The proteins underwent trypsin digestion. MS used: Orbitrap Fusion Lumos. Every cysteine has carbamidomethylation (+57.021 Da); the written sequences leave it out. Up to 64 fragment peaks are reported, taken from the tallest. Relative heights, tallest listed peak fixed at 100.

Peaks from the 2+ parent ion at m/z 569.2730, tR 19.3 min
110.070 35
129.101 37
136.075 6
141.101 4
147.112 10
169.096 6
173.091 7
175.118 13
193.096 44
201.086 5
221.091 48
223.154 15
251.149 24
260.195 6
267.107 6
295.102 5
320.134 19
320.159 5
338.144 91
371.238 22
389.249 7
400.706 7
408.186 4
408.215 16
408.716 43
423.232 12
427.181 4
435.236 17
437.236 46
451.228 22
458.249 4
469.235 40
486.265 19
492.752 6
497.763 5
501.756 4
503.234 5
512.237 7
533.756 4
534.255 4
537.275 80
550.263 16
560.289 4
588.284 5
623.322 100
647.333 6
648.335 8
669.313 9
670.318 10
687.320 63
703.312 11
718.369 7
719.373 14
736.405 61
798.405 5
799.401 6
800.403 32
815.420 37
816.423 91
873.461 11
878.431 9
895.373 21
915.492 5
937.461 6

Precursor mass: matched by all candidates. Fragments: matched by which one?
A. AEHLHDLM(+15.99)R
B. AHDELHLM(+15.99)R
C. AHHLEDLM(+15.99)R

AEHLHDLM(+15.99)R, option A. Matched b and y ion counts: 14 for A, 4 for B and 6 for C.

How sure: 99%
Peak identities: 175.118 y1, 435.236 y3, 550.263 y4, 687.320 y5, 800.403 y6, 400.706 y6^2, 937.461 y7, 469.235 y7^2, 533.756 y8^2, 201.086 b2, 338.144 b3, 451.228 b4, 588.284 b5, 703.312 b6, 371.238 y3-CH4SO, 486.265 y4-CH4SO, 623.322 y5-CH4SO, 669.313 y5-H2O, 736.405 y6-CH4SO, 873.461 y7-CH4SO, 437.236 y7-CH4SO^2, 501.756 y8-CH4SO^2, 320.134 b3-H2O, 173.091 a2, 423.232 a4, 560.289 a5, 537.275 precursor-CH4SO^2, 503.234 internal HLHD, 110.070 Imm-H, 534.255 y8^2 M+1
Further peaks fit a co-eluting peptide: GYVPAEENKK (2+), giving 147.112 y1, 221.091 b2, 320.159 b3, 389.249 y3, 647.333 y5, 718.369 y6, 815.420 y7